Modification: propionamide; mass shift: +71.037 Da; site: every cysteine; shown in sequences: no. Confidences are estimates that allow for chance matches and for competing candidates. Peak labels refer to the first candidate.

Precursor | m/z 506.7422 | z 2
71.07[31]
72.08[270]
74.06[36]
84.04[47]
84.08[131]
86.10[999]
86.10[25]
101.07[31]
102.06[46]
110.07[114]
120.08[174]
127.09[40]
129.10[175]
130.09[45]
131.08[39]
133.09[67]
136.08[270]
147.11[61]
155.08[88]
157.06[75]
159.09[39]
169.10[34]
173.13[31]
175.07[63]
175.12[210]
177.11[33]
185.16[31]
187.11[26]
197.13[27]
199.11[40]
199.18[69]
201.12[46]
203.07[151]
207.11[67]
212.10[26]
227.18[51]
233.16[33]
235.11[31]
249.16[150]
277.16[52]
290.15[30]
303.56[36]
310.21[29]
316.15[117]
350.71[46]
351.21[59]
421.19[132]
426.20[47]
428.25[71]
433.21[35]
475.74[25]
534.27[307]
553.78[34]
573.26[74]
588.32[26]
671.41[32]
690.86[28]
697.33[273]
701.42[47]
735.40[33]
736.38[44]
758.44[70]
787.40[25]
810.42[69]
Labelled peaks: 86.10 imm. L/I, 136.08 imm. Y, 175.07 a2, 175.12 y1, 203.07 b2, 249.16 internal-LY-28, 277.16 internal-LY, 290.15 y2, 316.15 b3, 421.19 y3, 534.27 y4, 697.33 y5, 810.42 y6
Potential peptides: {"SDLYLMDR": "firm"}
Theoretical neutral mass: 1011.4695 Da; Error: +0.3 ppm; Matched intensity: 50%; Bond coverage: 6 of 7; Protein: Leucine-rich PPR motif-containing protein, mitochondrial (LRPPRC, A0AAA9SR44)

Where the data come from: The sample originates from Bos taurus. Experimental condition: strain: German Holstein; material: kidney cortex and medulla; medium: total mixed ration, 15% crude protein. Protease for the digest: trypsin. Run on Q Exactive HF.